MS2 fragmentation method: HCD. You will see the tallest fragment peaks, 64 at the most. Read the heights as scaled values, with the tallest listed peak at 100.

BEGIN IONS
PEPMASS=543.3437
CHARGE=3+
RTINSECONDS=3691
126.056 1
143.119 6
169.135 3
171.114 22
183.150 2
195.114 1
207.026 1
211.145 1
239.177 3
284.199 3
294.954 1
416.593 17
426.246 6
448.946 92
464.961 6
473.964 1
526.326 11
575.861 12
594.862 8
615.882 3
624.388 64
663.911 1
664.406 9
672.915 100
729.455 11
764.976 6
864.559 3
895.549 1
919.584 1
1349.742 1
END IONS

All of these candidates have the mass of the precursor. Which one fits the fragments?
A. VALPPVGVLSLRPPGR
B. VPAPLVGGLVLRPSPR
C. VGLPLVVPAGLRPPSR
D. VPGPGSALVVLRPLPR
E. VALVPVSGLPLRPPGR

VALPPVGVLSLRPPGR (A). Matched b and y ions by option: 10 for A, 3 for B, 1 for C, 1 for D and 6 for E.

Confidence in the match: confident
Annotation: {"y13++": 672.92, "y13+++": 448.95, "y12++": 624.39, "b2": 171.11, "y11++": 575.86, "y14++": 729.46, "y10++": 526.33, "y13-NH3++": 664.41, "a2": 143.12, "y4": 426.25, "y15++": 764.98, "b3": 284.20, "internal LP-CO": 183.15, "internal LP": 211.15, "y8": 895.55, "y13-H2O++": 663.91, "internal PP": 195.11}